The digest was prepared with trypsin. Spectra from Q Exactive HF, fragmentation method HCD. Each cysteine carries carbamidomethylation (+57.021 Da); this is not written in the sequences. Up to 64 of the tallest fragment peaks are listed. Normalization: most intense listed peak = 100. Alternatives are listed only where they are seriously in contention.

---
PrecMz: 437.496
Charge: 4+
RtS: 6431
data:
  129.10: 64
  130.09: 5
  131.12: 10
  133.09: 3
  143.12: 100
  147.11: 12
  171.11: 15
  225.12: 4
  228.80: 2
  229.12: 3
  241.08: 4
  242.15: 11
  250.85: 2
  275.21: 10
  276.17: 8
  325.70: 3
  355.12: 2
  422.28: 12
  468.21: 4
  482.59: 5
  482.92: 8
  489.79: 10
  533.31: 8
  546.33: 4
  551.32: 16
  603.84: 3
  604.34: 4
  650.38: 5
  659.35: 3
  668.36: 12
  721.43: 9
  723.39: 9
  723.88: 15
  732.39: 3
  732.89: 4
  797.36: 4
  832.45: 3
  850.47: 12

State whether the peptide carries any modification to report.
No, none.

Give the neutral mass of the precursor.
Result 1745.955 Da; calc: (m/z − 1.00728) × 4.

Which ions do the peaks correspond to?
143.12: a2
129.10: y1-H2O
551.32: y4
171.11: b2
723.88: y12-NH3^2+
422.28: y3
147.11: y1
850.47: y7
668.36: y11^2+
242.15: internal-IQ
275.21: y2
489.79: y8^2+
721.43: y6
723.39: y12-H2O^2+
276.17: internal-FK
533.31: y4-H2O
130.09: y1-NH3
650.38: y5
546.33: y9^2+
732.89: y12^2+ 13C
732.39: y12^2+
325.70: y5^2+
229.12: internal-DL
603.84: y10^2+

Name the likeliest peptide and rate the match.
- GLIQEDLKEAVEFKK 99%

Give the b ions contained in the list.
b2.

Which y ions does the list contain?
y1, y2, y3, y4, y5, y6, y7, y8, y9, y10, y11 and y12.